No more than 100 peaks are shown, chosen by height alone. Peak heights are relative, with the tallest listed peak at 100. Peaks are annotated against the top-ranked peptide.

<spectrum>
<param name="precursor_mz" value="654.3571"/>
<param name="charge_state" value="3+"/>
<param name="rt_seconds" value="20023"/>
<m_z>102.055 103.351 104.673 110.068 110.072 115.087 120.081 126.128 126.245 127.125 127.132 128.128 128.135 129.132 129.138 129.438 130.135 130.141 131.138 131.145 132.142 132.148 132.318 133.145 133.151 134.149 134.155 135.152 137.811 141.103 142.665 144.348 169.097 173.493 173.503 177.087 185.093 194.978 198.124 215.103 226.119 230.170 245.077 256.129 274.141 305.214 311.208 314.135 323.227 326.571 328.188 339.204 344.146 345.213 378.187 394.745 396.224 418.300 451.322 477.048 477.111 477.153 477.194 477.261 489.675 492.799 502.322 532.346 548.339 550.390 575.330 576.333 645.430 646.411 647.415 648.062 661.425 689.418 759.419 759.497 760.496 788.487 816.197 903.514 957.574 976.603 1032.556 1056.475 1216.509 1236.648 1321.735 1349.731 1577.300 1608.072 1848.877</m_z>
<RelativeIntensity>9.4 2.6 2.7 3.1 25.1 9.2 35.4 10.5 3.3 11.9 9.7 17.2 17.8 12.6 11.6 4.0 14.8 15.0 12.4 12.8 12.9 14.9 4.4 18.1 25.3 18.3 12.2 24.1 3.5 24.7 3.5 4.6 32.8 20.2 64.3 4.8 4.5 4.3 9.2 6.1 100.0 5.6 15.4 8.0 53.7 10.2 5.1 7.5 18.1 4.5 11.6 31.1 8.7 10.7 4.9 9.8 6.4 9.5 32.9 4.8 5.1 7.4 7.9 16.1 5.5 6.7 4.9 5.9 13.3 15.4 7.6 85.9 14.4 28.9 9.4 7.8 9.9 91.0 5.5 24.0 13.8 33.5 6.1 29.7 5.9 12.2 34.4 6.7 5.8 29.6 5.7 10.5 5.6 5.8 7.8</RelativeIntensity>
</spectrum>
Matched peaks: 177.087 -> y2 +AS, 274.141 -> y3 +P, 477.261 -> b2 +[TMTpro]-DG, 576.333 -> b3 +V, 689.418 -> b4 +L, 788.487 -> b5 +V, 903.514 -> b6 +D, 1032.556 -> b7 +E, 1236.648 -> b9 +FG, 1349.731 -> b10 +L, 256.129 -> y3-H2O, 548.339 -> a3, 661.425 -> a4, 760.496 -> a5, 1321.735 -> a10, 328.188 -> int LVD, 339.204 -> int LPQ, 344.146 -> int VDE, 396.224 -> int GLPQ, 102.055 -> E immonium, 120.081 -> F immonium, 305.214 -> cleaved tag, 126.128 -> reporter ion, 127.125 -> reporter ion, 127.132 -> reporter ion, 128.128 -> reporter ion, 128.135 -> reporter ion, 129.132 -> reporter ion, 129.138 -> reporter ion, 130.135 -> reporter ion, 130.141 -> reporter ion, 131.138 -> reporter ion, 131.145 -> reporter ion, 132.142 -> reporter ion, 132.148 -> reporter ion, 133.145 -> reporter ion, 133.151 -> reporter ion, 134.149 -> reporter ion, 134.155 -> reporter ion, 135.152 -> reporter ion
Hits:
#1 [TMTpro]-DGVLVDEFGLPQIPAS (very high)
Molecular formula: C83[13C]7H142N18[15N]2O28 | Calculated mass: 1960.0478 Da | Precursor error: +0.9 ppm | Intensity explained: 55% | Bonds covered: 10 of 15 | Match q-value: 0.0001 | Protein: Charged multivesicular body protein 5 (Chmp5, Q9D7S9) | Protein positions: 204-219 | Organism: Mus musculus | Order not fixed by the main ion series: D1-G2, F8-G9, P11-I13, A15-S16

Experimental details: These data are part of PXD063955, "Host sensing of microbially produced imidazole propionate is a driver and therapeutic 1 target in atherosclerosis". In terms of species, the sample is from Mus musculus. Digestion enzyme: trypsin. Spectra were recorded on Orbitrap Fusion using HCD fragmentation.